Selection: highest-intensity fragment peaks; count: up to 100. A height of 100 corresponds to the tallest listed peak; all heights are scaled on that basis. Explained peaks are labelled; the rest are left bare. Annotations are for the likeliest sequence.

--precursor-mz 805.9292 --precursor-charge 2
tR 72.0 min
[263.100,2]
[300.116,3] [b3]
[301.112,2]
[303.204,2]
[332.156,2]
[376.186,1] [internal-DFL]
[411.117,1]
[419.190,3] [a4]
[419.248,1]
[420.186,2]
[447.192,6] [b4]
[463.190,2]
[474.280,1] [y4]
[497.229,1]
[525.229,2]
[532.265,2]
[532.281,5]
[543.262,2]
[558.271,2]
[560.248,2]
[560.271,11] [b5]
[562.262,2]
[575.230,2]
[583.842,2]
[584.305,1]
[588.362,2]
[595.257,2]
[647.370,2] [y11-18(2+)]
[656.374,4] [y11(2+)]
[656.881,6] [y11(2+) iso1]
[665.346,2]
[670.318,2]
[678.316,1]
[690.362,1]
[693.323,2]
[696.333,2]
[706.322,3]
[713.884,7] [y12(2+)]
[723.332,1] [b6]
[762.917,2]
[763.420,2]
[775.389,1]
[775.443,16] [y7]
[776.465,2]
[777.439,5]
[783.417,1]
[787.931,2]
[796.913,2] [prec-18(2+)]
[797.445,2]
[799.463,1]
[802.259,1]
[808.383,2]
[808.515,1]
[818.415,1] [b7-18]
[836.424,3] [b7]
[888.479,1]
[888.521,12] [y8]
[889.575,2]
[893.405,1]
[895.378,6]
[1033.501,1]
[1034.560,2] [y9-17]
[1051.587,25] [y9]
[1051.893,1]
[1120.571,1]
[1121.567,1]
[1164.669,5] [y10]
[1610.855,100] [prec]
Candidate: SPDFLYLSTIGNKR
P(correct): 99%
Mods: none
Chemical formula: C73H115N19O22
Matched intensity: 70%
Cleavages seen: 7 of 13
Protein's organism: Flavobacterium johnsoniae
Measured neutral mass: 1609.844 Da
Cleavage: one end was not made by the enzyme
Order not fixed by the main ion series: S1-P2, S8-I10, G11-R14

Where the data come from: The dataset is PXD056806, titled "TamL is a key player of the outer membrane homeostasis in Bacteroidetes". The specimen is from Flavobacterium johnsoniae. The protease used was trypsin. For these measurements the instrument was timsTOF Pro.